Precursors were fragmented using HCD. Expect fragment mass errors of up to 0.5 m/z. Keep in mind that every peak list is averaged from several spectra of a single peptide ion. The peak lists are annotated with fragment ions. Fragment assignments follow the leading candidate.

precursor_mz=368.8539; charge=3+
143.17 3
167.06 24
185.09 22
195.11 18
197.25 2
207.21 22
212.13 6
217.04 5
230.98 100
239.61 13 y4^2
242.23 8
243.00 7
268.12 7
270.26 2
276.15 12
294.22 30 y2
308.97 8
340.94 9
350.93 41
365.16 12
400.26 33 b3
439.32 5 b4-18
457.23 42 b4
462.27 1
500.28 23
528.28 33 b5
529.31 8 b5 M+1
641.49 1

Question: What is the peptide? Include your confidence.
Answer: DFHGAVPSFK
ID confidence: probable, 95%

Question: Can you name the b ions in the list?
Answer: b3, b4 and b5.

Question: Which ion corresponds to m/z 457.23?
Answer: The peak at m/z 457.23 belongs to b4, i.e. the first 4 residues (DFHG), charge 1+.

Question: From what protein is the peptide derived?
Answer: Fructokinase-1 (FRK1, Q6XZ79), residues 243 to 252.

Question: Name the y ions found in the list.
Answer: y2 and y4.